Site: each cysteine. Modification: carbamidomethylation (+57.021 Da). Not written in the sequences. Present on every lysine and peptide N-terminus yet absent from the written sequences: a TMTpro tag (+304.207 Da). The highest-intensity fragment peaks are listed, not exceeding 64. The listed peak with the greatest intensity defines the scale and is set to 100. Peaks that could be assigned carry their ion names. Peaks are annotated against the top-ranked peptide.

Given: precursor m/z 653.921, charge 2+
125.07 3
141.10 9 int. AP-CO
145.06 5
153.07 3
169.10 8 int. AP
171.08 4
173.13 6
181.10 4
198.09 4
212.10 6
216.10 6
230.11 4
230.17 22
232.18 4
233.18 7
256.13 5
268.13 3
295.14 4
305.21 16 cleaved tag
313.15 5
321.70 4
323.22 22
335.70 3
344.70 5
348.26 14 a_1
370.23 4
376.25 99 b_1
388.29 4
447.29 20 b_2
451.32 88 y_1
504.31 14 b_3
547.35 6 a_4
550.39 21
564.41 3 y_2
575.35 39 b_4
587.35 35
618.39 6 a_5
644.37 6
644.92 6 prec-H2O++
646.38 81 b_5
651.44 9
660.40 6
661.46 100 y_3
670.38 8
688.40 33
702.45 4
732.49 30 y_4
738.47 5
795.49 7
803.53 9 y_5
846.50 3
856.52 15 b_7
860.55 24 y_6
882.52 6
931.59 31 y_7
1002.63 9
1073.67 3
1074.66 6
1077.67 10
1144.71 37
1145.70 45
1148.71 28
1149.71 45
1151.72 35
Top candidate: AAGAAPLK
Probability correct: 99%
Also possible: none
Modified residues: only the fixed ones
Theoretical neutral mass: 1305.8266 Da
Intensity explained: 55%
Bond coverage: 7 of 7
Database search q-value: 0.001
Organism: Mus musculus
Order not fixed by the main ion series: none

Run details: Species sampled: Mus musculus. Recorded for this sample: extract: streptavidin-enriched biotinylated proteins; fraction: fraction 8. The enzyme used for digestion was trypsin. Tandem mass spectra were obtained by HCD.